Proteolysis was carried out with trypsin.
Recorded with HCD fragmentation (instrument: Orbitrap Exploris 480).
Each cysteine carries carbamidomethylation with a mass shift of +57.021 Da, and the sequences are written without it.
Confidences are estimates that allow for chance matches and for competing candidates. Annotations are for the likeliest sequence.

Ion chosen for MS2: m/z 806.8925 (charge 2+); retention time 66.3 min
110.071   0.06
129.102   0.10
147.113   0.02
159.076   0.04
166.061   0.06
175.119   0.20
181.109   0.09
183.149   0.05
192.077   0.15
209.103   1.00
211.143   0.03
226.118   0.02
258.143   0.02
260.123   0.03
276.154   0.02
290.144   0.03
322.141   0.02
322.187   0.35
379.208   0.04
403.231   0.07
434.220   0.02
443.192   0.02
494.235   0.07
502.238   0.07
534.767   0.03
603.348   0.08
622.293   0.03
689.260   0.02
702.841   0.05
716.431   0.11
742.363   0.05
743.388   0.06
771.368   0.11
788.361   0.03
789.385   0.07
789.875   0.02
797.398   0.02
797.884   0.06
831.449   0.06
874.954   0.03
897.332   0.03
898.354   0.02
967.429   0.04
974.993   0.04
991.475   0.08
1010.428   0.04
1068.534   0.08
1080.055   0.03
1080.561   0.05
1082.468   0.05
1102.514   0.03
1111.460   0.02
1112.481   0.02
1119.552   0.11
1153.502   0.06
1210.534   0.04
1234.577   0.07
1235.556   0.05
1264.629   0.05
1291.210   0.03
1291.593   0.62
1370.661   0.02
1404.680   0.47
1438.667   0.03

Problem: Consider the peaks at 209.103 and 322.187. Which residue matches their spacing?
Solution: The spacing of 113.084 matches leucine or isoleucine (L/I), whose residue mass is 113.084.

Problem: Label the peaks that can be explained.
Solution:
175.119	y1 +R
290.144	y2 +D
403.231	y3 +L
603.348	y5 +TV
716.431	y6 +I
831.449	y7 +D
991.475	y8 +C
1119.552	y9 +Q
1234.577	y10 +D
1291.593	y11 +G
1404.680	y12 +I
702.841	y12^2
771.368	y13^2 +H
209.103	b2 +AH
322.187	b3 +I
379.208	b4 +G
494.235	b5 +D
622.293	b6 +Q
1010.428	b9 +CDI
1210.534	b11 +TV
1438.667	b13 +LD
1102.514	y9-NH3
181.109	a2
797.884	precursor-H2O^2
110.071	immonium H

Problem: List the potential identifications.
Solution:
#1 AHIGDQCDITVLDR: 0.99